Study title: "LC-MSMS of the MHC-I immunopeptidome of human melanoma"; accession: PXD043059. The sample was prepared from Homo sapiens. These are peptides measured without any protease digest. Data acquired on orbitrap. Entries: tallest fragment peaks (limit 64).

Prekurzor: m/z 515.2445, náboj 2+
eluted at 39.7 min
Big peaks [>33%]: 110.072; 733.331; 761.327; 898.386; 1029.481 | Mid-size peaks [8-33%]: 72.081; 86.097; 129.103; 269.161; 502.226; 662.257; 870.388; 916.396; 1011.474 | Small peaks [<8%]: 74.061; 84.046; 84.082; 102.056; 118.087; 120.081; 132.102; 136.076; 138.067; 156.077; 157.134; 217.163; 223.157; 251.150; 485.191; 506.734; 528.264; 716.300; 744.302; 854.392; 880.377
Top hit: RETDCGVHI
Posterior probability: 0.99
Modified residues: none
Formula: C41H68N14O15S
Calculated mass: 1028.4709 Da
Precursor mass error: +3.4 ppm
Bond coverage: 4 of 8
Peak assignments: 72.081 imm(V), 74.061 imm(T), 84.046 imm(E-H2O), 86.097 imm(L/I), 102.056 imm(E), 110.072 imm(H), 132.102 y1+, 251.150 y2-H2O+, 269.161 y2+, 502.226 b4+, 506.734 prec-NH3++, 528.264 y5+, 662.257 b6+, 733.331 a7+, 744.302 b7-NH3+, 761.327 b7+, 870.388 a8+, 880.377 b8-H2O+, 898.386 b8+, 1029.481 prec+